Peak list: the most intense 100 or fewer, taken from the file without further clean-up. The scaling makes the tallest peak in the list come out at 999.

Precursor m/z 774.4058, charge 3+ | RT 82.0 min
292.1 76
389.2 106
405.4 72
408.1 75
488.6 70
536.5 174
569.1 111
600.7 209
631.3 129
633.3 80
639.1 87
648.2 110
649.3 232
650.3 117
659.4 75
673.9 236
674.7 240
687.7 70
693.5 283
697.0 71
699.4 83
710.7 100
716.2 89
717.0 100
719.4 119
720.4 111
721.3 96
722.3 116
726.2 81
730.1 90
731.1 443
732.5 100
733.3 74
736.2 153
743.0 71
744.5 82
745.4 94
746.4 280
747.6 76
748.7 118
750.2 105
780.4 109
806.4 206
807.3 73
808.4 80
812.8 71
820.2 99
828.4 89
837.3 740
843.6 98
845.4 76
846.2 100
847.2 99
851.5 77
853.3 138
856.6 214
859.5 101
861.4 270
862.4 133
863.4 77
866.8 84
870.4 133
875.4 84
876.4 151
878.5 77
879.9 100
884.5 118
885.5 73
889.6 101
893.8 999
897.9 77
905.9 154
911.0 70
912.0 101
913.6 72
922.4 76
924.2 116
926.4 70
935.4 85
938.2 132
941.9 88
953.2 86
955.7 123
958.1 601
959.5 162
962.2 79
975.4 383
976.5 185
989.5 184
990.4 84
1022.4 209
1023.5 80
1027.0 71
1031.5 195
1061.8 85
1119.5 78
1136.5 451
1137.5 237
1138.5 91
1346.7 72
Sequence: DEYKIIVNPINSESAMKKIE (0.99)
Theoretical neutral mass: 2320.1984 Da
Error: -1.2 ppm
Bonds covered: 13 of 19
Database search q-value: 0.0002
Fragment matches: y3 (389.2), y5 (648.2), y6 (719.4), y7 (806.4), y8 (935.4), y9 (1022.4), y10 (1136.5), y12 (1346.7), y12^2 (673.9), y13^2 (731.1), y14^2 (780.4), b3 (408.1), b5 (649.3), b7 (861.4), b8 (975.4), b18^2 (1031.5), y10-17 (1119.5), b5-18 or y5-17 (631.3), b15^2 or y15^2 (837.3), y16^2 or b16-18^2 (893.8), y7+i (807.3), b7+i (862.4), b8+i (976.5), y9+i (1023.5), y10+i (1137.5)

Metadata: Species: Schizosaccharomyces pombe OY26. The study compares proteases alternative to trypsin (elastase, AspN, GluC, chymotrypsin, proteinase K), alone or in sequential digestion with trypsin, for protein identification and sequence coverage in fission yeast whole cell lysates. The runs deposited here are replicate digests of one lysate with AspN or GluC. Sample details: strain: oy26; material: whole cell lysate; extract: in-gel digest with AspN. The protein sample was treated with Asp-N for digestion. Instrument: LTQ Orbitrap Elite (fragmentation by CID). MS2 resolution: low (0.5 m/z tolerance).